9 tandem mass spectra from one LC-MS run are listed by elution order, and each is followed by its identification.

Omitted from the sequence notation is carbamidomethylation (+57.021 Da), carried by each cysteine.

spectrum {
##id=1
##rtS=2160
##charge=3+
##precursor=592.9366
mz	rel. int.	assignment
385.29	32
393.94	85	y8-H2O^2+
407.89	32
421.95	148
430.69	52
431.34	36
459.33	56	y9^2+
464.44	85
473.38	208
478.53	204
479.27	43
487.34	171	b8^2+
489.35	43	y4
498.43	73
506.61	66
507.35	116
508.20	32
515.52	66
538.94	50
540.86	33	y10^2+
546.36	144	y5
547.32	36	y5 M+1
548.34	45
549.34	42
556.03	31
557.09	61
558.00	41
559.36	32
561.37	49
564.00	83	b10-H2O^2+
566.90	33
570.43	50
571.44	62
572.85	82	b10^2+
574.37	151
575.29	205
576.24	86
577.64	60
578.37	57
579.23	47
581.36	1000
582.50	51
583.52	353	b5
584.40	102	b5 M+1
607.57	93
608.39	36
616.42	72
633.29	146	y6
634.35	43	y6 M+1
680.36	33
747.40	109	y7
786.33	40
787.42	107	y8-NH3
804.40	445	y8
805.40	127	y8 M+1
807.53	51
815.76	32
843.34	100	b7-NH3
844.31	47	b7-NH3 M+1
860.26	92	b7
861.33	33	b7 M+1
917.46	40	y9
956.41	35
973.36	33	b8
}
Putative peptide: QMEHGNYLGNSGENVK
Confidence in the match: 99%

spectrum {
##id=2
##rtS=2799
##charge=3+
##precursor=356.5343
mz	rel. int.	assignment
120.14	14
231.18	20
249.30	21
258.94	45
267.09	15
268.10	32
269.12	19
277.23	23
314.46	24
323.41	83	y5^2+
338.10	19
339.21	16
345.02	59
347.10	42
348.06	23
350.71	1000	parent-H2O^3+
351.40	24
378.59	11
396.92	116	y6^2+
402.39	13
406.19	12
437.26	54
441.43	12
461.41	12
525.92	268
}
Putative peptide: QFFEQIKK
Confidence in the match: 95%

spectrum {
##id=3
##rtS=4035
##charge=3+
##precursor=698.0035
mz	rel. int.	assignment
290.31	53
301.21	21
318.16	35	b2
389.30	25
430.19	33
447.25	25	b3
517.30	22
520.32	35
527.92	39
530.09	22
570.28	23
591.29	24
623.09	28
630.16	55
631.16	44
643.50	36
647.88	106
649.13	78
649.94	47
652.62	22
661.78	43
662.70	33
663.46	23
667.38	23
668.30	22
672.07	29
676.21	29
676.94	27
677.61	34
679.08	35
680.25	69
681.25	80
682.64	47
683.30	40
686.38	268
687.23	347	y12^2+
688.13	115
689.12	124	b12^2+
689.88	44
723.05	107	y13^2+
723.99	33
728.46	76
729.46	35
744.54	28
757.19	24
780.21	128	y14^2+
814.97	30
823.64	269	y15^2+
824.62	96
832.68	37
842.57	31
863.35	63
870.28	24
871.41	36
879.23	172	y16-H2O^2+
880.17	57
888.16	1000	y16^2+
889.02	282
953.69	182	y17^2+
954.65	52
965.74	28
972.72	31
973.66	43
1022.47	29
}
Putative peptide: WMESNADAEVEDLKAQKK
Confidence in the match: 99%

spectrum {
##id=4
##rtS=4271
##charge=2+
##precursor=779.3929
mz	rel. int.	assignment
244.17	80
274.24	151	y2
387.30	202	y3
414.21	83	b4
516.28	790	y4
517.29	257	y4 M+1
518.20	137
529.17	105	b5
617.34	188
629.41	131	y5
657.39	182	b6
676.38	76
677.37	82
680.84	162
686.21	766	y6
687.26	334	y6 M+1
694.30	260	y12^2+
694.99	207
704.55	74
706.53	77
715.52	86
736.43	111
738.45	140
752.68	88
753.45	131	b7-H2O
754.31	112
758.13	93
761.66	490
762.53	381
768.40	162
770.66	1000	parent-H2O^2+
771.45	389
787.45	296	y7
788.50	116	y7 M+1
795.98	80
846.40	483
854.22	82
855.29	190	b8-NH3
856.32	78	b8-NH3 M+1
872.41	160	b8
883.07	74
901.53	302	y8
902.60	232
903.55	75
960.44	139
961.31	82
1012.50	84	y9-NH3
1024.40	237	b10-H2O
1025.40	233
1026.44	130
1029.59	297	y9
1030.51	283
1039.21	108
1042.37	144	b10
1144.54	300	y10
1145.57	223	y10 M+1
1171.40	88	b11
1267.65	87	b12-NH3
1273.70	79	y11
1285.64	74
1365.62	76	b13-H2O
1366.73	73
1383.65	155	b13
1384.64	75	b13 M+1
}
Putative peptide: GLNEDQNTGIEIVR
Confidence in the match: 99%

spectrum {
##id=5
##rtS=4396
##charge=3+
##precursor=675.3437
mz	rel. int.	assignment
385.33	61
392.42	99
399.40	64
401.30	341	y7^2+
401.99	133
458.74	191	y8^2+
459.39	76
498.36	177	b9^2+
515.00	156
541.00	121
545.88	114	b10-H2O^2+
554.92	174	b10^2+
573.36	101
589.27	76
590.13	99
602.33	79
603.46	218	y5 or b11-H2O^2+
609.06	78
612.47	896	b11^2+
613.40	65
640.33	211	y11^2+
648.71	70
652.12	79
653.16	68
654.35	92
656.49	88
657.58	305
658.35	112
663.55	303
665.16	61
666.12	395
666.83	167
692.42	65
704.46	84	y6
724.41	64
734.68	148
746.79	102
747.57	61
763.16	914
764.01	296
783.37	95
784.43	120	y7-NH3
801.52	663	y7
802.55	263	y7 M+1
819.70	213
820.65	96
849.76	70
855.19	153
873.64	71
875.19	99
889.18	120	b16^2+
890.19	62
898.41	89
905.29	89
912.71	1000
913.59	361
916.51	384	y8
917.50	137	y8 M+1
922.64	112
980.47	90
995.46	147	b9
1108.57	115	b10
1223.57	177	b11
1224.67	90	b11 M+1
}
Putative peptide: LKTASDESYLDPTNLQTK
Confidence in the match: 90%

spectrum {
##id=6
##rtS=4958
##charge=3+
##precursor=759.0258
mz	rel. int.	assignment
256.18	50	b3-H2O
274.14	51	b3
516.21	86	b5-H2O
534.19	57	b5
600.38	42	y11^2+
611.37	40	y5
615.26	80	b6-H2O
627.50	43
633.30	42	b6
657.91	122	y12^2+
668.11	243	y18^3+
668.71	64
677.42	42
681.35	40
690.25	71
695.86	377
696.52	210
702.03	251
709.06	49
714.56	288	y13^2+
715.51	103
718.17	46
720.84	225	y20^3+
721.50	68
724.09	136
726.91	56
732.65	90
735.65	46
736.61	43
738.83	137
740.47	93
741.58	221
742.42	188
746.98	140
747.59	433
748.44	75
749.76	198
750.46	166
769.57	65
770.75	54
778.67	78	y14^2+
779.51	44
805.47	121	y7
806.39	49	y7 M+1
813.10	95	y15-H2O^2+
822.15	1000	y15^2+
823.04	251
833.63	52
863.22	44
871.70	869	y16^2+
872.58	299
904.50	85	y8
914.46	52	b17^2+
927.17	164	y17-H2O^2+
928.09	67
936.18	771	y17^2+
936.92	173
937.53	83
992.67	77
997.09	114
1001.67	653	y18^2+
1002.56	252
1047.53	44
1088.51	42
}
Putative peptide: DGTMEVSQIDHSAVGHYISTK
Confidence in the match: 99%

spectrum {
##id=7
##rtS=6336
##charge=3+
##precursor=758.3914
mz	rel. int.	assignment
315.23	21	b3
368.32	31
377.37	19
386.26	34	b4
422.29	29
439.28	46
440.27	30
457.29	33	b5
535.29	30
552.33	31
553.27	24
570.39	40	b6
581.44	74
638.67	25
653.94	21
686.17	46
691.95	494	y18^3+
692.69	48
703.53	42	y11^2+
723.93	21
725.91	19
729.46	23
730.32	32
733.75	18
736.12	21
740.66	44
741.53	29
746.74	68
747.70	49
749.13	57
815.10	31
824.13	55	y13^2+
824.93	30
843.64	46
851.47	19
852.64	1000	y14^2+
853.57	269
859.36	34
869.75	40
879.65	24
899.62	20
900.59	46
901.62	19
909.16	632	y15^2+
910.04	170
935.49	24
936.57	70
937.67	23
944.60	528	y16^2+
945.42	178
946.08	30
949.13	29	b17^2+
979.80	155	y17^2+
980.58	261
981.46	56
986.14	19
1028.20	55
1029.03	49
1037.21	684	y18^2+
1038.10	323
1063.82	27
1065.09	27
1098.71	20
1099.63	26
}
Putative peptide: SLNAALGQLEDEREKLETEK
Confidence in the match: 99%

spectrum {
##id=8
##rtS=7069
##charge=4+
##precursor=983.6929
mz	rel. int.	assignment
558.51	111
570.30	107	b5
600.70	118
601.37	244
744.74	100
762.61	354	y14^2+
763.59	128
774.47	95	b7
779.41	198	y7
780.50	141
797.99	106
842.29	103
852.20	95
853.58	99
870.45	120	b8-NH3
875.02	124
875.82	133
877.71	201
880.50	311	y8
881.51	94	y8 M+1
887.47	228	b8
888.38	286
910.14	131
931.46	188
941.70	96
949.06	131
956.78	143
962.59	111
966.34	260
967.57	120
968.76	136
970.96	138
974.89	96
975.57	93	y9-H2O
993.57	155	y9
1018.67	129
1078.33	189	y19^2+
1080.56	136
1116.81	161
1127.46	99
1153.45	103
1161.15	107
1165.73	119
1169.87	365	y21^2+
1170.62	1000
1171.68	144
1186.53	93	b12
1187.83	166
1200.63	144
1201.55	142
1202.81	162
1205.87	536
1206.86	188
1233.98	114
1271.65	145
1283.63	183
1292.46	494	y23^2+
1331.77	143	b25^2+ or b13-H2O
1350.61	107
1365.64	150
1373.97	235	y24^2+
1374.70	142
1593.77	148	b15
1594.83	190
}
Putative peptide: QQLAEGFLGNGAYDEPSNENNCPGVNYLTSQCSVAK
Confidence in the match: 90%

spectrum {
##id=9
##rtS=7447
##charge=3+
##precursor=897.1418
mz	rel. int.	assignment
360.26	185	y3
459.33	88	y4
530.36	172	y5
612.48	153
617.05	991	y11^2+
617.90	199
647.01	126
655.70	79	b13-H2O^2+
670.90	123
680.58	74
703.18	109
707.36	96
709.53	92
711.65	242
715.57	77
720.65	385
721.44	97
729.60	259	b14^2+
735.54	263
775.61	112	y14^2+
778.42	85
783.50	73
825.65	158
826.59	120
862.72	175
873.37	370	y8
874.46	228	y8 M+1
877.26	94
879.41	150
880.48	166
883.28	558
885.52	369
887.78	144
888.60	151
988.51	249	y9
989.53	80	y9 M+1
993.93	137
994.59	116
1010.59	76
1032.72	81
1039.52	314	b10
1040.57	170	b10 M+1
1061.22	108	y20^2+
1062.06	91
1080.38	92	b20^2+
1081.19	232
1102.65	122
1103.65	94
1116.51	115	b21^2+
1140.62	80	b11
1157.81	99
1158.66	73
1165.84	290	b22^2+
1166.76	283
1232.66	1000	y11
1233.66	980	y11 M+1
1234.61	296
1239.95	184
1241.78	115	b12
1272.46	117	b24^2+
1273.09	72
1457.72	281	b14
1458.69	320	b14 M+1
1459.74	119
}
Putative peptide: LLQVDKGDAVTTSEPFDPFVAVNVK
Confidence in the match: 90%

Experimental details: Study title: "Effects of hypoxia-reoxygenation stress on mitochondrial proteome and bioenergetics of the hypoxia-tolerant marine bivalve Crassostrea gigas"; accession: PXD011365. The sample analysed here came from Magallana gigas. Recorded for this sample: material: gill mitochondria; extract: phosphoprotein-enriched mitochondrial proteins. The proteins had been digested by trypsin. Fragmentation technique: CID. Expect fragment mass errors of up to 0.5 m/z.